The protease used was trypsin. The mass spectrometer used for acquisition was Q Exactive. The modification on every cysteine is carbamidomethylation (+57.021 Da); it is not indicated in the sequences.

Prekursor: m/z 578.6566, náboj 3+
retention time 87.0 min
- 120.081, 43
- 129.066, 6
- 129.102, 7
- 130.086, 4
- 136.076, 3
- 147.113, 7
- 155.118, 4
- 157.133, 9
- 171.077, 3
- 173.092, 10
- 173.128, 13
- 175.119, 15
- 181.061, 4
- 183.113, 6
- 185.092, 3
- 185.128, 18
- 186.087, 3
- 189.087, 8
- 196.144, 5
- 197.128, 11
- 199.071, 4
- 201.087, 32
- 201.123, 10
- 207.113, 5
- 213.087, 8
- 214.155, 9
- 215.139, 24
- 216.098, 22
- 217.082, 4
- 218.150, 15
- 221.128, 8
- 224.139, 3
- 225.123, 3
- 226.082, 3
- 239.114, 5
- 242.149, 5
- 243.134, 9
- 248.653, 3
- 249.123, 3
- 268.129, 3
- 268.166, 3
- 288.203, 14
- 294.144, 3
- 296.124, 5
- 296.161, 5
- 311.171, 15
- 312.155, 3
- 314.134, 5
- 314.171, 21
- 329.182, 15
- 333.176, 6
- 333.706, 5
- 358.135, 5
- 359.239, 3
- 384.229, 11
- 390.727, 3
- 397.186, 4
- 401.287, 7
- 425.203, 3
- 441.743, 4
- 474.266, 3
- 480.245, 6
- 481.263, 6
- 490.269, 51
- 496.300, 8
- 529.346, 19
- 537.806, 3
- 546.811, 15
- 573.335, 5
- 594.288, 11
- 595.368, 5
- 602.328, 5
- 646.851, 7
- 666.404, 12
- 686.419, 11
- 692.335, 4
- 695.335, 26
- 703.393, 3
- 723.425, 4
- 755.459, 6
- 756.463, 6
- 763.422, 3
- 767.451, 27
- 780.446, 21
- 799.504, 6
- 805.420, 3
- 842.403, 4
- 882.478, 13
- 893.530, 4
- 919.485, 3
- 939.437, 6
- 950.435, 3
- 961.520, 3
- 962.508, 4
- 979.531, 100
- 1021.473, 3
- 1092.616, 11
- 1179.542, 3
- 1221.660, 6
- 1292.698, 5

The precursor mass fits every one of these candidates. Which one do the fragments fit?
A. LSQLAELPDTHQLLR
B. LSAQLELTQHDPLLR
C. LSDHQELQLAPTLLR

A; LSQLAELPDTHQLLR. Matched b and y ions per candidate: 20 for A, 9 for B and 4 for C.

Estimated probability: 0.99
Peak assignments:
979.531 → y8
490.269 → y8²⁺
201.087 → internal AE
767.451 → y6
215.139 → internal EL-CO
216.098 → internal SQ
314.171 → internal LAE
529.346 → y4
185.128 → internal LA
546.811 → y9²⁺
311.171 → b3-H2O
175.119 → y1
329.182 → b3
288.203 → y2
882.478 → y7
173.128 → a2
666.404 → y5
1092.616 → y9
384.229 → y6²⁺
173.092 → internal AE-CO
201.123 → b2
243.134 → internal EL
214.155 → internal QL-CO
157.133 → internal LA-CO
189.087 → internal DT-CO
213.087 → internal PD
646.851 → y11²⁺
401.287 → y3
1221.660 → y10
481.263 → y8-H2O²⁺
183.113 → b2-H2O
314.134 → internal PDT
1292.698 → y11
333.706 → y5²⁺
242.149 → internal QL
296.161 → internal LAE-H2O
239.114 → internal TH
602.328 → y10-H2O²⁺
296.124 → internal PDT-H2O
692.335 → internal PDTHQL
199.071 → internal DT-H2O
441.743 → y7²⁺
217.082 → internal DT
962.508 → y8-NH3
961.520 → y8-H2O
185.092 → internal PD-CO
225.123 → internal EL-H2O
537.806 → y9-H2O²⁺
703.393 → y12²⁺
312.155 → b3-NH3